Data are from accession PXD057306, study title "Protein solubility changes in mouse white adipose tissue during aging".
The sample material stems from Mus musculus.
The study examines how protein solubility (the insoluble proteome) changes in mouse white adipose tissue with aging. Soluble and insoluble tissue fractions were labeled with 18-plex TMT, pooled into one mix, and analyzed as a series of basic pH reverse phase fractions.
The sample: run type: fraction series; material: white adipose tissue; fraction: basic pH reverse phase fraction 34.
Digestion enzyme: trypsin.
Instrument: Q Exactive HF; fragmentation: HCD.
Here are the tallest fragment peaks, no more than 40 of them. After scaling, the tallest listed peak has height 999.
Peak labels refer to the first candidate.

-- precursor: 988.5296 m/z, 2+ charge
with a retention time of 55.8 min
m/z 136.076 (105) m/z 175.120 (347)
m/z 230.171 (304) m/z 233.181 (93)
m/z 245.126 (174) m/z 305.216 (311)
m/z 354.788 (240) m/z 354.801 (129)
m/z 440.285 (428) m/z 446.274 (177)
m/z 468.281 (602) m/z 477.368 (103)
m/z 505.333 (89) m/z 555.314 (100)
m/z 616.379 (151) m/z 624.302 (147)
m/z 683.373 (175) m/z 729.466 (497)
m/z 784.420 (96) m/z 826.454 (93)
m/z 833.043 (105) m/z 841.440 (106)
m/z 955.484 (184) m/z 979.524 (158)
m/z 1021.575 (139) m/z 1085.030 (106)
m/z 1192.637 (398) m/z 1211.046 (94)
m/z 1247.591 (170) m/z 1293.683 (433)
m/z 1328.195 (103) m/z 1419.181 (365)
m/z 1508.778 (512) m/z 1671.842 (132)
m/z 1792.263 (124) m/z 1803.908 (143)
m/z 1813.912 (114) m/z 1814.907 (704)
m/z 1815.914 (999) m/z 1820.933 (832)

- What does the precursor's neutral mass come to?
  1975.045 Da. Working: subtract the proton mass 1.00728 from the m/z, then multiply by 2.

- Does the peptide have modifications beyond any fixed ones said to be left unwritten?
  Yes, the peptide carries a TMTpro tag on the N-terminus.

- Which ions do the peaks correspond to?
    136.08 Y immonium
  175.12 y1
  245.13 y2-NH3
  305.22 tag ion
  440.29 a1
  446.27 y4
  468.28 b1
  555.31 b2
  616.38 y6
  683.37 b3
  729.47 y7
  784.42 b4
  841.44 b5
  955.48 b6
  979.52 prec-H2O++
  1021.58 y9
  1192.64 y11
  1247.59 b8
  1293.68 y12
  1508.78 y14

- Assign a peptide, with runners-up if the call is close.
  (tmtpro)-YSQTGNYELAVALSR [secure, 99%]

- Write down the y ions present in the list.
  y1, y4, y6, y7, y9, y11, y12 and y14.

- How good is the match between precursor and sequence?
  The calculated m/z comes out at 988.5240, for an error of +5.6 ppm.

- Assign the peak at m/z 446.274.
  m/z 446.274, ion y4, the last 4 residues (ALSR), charge 1+.